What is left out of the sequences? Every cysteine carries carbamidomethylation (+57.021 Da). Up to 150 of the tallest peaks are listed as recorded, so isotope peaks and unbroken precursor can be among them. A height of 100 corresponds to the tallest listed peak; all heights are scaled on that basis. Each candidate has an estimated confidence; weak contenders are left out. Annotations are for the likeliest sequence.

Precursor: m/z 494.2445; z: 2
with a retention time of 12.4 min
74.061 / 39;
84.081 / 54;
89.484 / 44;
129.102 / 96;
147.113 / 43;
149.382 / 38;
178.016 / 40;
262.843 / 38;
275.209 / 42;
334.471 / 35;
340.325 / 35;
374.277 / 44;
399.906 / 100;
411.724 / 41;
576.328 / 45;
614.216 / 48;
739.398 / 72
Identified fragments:
  74.061 immonium T
  84.081 immonium K-NH3
  129.102 y1-H2O+
  147.113 y1+
  275.209 y2+
  374.277 y3+
  411.724 y7-H2O++
  614.216 b5+
  739.398 y6+
Match: M[+15.9949]TYSDVKK (99%)
Molecular formula: C42H70N10O15S
Calculated monoisotopic mass: 986.4743 Da
Share of listed intensity explained: 56%
Bond coverage: 4 of 7
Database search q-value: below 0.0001
Source protein: Ribonuclease R (rnr, A0ABM5M0Y5)
Residues: 369-376
Species: Bacillus atrophaeus

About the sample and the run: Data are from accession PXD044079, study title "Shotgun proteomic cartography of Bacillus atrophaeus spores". The sample originates from Bacillus atrophaeus ATCC 9372. The sample: strain: ATCC 9372; material: spores; extract: SDS-PAGE single band, trypsin digest. The peptides result from digestion with trypsin. Measured on Q Exactive HF.